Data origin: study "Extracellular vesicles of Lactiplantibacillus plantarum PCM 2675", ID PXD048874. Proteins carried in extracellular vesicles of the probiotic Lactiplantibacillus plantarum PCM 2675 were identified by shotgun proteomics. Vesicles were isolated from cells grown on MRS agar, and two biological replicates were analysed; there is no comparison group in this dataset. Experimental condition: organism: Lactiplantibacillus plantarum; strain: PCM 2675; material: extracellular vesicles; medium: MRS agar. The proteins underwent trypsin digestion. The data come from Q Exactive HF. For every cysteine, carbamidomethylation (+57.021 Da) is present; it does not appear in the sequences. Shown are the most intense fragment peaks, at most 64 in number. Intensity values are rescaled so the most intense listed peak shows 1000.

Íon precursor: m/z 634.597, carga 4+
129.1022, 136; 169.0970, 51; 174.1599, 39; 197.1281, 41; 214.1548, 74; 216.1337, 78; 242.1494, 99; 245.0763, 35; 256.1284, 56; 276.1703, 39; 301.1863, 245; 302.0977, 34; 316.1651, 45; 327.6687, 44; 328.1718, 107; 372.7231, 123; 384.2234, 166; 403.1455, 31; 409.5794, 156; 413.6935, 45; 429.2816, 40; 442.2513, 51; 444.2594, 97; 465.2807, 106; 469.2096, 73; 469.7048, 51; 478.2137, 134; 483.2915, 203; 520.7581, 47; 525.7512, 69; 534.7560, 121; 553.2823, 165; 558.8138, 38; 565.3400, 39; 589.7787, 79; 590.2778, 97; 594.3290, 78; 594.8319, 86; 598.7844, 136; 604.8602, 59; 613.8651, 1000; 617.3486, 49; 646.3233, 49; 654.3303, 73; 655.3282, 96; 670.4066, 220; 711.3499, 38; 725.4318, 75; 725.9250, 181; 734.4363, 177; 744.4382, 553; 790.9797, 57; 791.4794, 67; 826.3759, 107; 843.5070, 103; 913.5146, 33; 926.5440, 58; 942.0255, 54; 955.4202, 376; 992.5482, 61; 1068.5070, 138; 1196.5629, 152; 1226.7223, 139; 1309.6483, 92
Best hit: GRNPQTGDEIQIPASKVPAFKPGK, 99%
PTMs: none
Molecular formula: C112H183N33O34
Share of listed intensity explained: 90%
Bond coverage: 14 of 23
Order taken from the database: G1-N3, P4-Q5, A14-K16, P18-F20, P22-K24
Interpreted peaks: 129.1022: y(1)-H2O | 169.0970: PA internal | 197.1281: VP internal | 214.1548: IQ-CO internal | 216.1337: SK internal | 242.1494: IQ internal | 245.0763: DE internal | 256.1284: PAS internal | 276.1703: FK internal | 301.1863: y(3) | 302.0977: GDE internal | 316.1651: PAF internal | 327.6687: b(6) 2+ | 328.1718: b(3) | 372.7231: y(7) 2+ | 384.2234: PASK internal | 403.1455: TGDE internal | 409.5794: y(12) 3+ | 413.6935: b(8) 2+ | 429.2816: y(4) | 444.2594: PAFK internal | 469.2096: b(9)-H2O 2+ | 469.7048: b(9)-NH3 2+ | 478.2137: b(9) 2+ | 483.2915: PASKV internal | 525.7512: b(10)-H2O 2+ | 534.7560: b(10) 2+ | 553.2823: b(5) | 565.3400: y(11) 2+ | 589.7787: b(11)-H2O 2+ | 590.2778: b(11)-NH3 2+ | 598.7844: b(11) 2+ | 604.8602: y(12)-H2O 2+ | 613.8651: y(12) 2+ | 646.3233: b(12)-H2O 2+ | 654.3303: b(6) | 655.3282: b(12) 2+ | 670.4066: y(13) 2+ | 711.3499: b(7) | 725.4318: y(14)-H2O 2+ | 725.9250: y(14)-NH3 2+ | 734.4363: y(14) 2+ | 744.4382: y(7) | 790.9797: y(15) 2+ | 791.4794: y(15) 2+ 13C | 826.3759: b(8) | 843.5070: y(8) | 955.4202: b(9) | 1068.5070: b(10) | 1196.5629: b(11) | 1226.7223: y(12) | 1309.6483: b(12)